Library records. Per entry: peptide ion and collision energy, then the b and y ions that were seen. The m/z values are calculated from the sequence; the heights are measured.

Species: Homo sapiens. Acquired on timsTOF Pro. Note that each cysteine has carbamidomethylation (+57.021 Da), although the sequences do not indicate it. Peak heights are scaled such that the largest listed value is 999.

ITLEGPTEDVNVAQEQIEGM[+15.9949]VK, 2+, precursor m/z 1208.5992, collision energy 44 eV
450.238		163 (y4),
514.287		767 (b5),
692.365		643 (y6),
949.466		790 (y8),
956.457		999 (b9),
1077.525		170 (y9),
1148.562		77 (y10),
1169.568		418 (b11)

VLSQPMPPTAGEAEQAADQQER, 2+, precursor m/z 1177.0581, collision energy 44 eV
656.344		560 (b6),
753.396		772 (b7),
945.438		999 (y8),
1022.534		757 (b10),
1697.773		666 (y16)

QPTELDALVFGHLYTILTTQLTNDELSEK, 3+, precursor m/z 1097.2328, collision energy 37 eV
276.155		999 (y2),
720.341		811 (y6),
868.441		860 (b8),
935.432		679 (y8),
1176.574		197 (y10)

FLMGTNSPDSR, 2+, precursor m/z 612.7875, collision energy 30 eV
261.160		677 (b2),
262.151		474 (y2),
392.200		315 (b3),
449.222		345 (b4),
474.231		257 (y4),
550.269		230 (b5),
561.263		437 (y5),
675.306		311 (y6),
751.344		186 (b7),
776.353		393 (y7),
833.375		999 (y8),
964.415		268 (y9),
1077.499		85 (y10)

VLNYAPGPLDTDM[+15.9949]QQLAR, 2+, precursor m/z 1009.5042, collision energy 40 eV
327.203		999 (b3),
359.240		542 (y3),
490.266		626 (b4),
561.303		739 (b5),
715.377		535 (b7),
762.393		127 (y6),
812.430		436 (b8),
1093.494		394 (y9),
1141.589		345 (b11),
1256.616		387 (b12),
1303.631		352 (y11),
1360.653		633 (y12),
1457.705		274 (y13)

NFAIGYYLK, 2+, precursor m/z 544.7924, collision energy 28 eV
262.119		999 (b2),
333.156		281 (b3),
423.260		239 (y3),
586.324		278 (y4),
643.345		502 (y5),
756.429		182 (y6),
827.466		190 (y7),
974.535		151 (y8)